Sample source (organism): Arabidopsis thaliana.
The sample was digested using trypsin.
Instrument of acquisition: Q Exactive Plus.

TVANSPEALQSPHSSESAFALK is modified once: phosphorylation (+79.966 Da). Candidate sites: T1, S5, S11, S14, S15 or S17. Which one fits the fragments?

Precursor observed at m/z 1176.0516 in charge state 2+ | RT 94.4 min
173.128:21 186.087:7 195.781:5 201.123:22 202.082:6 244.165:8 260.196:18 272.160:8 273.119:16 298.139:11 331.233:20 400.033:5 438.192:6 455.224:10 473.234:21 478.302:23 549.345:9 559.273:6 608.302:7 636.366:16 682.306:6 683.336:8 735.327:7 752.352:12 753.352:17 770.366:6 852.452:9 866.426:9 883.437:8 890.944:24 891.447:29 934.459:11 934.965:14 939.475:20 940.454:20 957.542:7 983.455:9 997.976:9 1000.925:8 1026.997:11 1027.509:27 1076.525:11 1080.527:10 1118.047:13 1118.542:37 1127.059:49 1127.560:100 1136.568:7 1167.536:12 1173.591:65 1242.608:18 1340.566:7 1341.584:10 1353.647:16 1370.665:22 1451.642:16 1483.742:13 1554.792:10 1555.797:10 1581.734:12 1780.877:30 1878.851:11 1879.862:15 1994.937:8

Agreement with y9 at 939.475 and y11 at 1173.591 is found for S11 but not for S14. y8 at 852.452, y9 at 939.475 and y11 at 1173.591 will fit S11 but will not fit S15. A fit to b5 at 473.234, y14 at 1581.734 and y17 at 1878.851 is obtained with S11 and not with S5. The modification lies on S11, hence TVANSPEALQS(+79.97)PHSSESAFALK.

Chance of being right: 99%
What each peak is: [(173.128, "a2"), (186.087, "internal AN"), (201.123, "b2"), (202.082, "internal NS"), (244.165, "a3"), (260.196, "y2"), (272.160, "b3"), (273.119, "internal ANS"), (298.139, "internal PEA"), (331.233, "y3"), (455.224, "b5-H2O"), (473.234, "b5"), (478.302, "y4"), (549.345, "y5"), (636.366, "y6"), (682.306, "b7-NH3"), (752.352, "b8-H2O"), (753.352, "b8-NH3"), (770.366, "b8"), (852.452, "y8"), (866.426, "b9-NH3"), (883.437, "b9"), (890.944, "y17-H3PO4^2+"), (891.447, "y17-H3PO4^2+ M+1"), (934.459, "y18-H3PO4^2+"), (934.965, "y18-H3PO4^2+ M+1"), (939.475, "y9"), (983.455, "y18^2+"), (1026.997, "y20-H3PO4^2+"), (1076.525, "y10"), (1080.527, "b11-H3PO4"), (1127.059, "precursor-H3PO4^2+"), (1127.560, "precursor-H3PO4^2+ M+1"), (1167.536, "precursor-NH3^2+"), (1173.591, "y11"), (1242.608, "y12-H3PO4"), (1340.566, "y12"), (1370.665, "y13-H3PO4"), (1451.642, "y13-NH3"), (1483.742, "y14-H3PO4"), (1554.792, "y15-H3PO4"), (1555.797, "y15-H3PO4 M+1"), (1581.734, "y14"), (1780.877, "y17-H3PO4"), (1878.851, "y17"), (1879.862, "y17 M+1")]